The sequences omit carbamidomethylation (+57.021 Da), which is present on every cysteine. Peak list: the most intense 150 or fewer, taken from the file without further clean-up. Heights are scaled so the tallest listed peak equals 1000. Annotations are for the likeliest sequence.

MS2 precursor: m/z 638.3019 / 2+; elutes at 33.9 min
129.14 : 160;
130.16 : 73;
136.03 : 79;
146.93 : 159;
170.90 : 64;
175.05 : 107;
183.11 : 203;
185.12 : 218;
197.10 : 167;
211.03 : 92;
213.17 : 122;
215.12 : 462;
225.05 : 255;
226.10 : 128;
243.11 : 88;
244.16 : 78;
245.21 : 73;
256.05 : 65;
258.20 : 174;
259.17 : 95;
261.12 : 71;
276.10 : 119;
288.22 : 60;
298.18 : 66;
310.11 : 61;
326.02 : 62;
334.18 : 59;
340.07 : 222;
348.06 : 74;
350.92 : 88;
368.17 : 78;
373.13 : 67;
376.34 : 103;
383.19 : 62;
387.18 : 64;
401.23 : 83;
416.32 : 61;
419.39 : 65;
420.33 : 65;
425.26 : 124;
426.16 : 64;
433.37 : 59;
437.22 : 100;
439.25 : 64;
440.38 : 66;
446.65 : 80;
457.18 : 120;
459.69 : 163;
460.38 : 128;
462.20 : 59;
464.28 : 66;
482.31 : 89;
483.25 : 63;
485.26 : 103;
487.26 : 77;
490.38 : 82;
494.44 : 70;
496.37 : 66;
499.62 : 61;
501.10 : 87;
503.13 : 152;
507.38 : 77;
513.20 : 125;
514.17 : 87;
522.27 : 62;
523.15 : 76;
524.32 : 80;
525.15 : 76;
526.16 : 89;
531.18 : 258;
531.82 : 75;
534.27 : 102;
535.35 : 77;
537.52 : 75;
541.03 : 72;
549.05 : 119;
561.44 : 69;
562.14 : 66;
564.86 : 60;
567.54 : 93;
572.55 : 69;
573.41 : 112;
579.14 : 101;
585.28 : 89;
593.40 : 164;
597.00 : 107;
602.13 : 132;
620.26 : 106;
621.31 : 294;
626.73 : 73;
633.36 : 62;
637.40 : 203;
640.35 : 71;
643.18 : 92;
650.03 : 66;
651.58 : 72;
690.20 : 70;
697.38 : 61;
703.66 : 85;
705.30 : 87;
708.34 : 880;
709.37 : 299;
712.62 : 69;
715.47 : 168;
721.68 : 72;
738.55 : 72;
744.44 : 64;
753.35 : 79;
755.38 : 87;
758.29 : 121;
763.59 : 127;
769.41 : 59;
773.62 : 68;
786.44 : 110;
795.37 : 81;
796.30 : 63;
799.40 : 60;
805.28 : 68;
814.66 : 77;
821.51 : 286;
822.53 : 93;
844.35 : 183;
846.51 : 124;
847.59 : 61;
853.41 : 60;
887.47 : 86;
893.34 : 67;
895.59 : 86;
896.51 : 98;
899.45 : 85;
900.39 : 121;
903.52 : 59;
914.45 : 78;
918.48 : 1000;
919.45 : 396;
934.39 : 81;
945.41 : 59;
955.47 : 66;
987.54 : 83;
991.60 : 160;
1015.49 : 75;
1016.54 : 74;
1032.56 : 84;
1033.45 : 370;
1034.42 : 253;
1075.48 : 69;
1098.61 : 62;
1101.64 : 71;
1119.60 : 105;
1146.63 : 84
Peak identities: 276.10 is y2; 534.27 is y4; 621.31 is y5; 708.34 is y6; 821.51 is y7; 918.48 is y8; 1033.45 is y9; 1146.63 is y10; 243.11 is b2; 129.14 is y1-18; 258.20 is y2-18; 387.18 is y3-18; 1015.49 is y9-18; 437.22 is b4-18; 853.41 is b8-18; 215.12 is a2; 709.37 is y6 iso1; 822.53 is y7 iso1; 919.45 is y8 iso1; 1034.42 is y9 iso1
Interpretation: ELDPISSEEEK
Match confidence: 0.99
Calculated mass: 1274.5878 Da; Share of listed intensity explained: 31%; Measured neutral mass: 1274.589 Da

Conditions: Sampled organism(s): Arabidopsis thaliana. Anti-GFP immunoprecipitation of MAKR5-GFP, SDS-PAGE, in-gel trypsin digestion (5 lane slices for shotgun, or MAKR5 band for phospho analysis); nano-LC C18 on an Orbitrap Fusion, DDA top speed, HCD, ion-trap MS2. Recorded for this sample: treatment: CLE45 peptide; material: roots; dose: 20 nM; time: 3 h treatment; extract: anti-GFP immunoprecipitate, gel lane 15-250 kDa. The proteins had been digested by trypsin. Instrument = Orbitrap Fusion. Expect fragment mass errors of up to 0.5 m/z.